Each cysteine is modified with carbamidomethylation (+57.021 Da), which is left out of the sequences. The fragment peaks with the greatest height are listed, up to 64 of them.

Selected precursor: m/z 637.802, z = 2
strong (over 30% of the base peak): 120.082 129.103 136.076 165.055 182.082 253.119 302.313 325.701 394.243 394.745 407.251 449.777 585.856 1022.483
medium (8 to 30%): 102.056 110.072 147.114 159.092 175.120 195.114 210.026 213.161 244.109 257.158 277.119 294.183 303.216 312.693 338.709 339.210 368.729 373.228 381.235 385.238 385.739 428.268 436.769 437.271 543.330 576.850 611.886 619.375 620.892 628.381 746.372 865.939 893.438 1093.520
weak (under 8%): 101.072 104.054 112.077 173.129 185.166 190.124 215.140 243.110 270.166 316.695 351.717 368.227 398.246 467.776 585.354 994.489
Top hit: KLMMNQFEAY
Confidence: very high, 99%
Other candidates: -
PTMs: none | Monoisotopic mass: 1273.5835 Da | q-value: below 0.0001 | Protein: Mitochondrial ornithine transporter 1 (SLC25A15, Q2KHW4) | Protein positions: 292-301 | Measured neutral mass: 1273.589 Da | Residues the ladder does not order: K1-M3, M4-Q6
Peaks accounted for: 101.072: imm(Q), 102.056: imm(E), 104.054: imm(M), 120.082: imm(F), 136.076: imm(Y), 182.082: y1, 253.119: y2, 373.228: b3, 746.372: b6, 893.438: b7, 994.489: a8, 1022.483: b8, 1093.520: b9

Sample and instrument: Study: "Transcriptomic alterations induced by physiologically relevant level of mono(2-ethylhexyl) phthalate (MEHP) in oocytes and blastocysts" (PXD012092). Sample source (organism): Bos taurus. Experimental condition: material: in vitro matured oocytes (pool of 200). enzyme=trypsin. Data were collected on Q Exactive.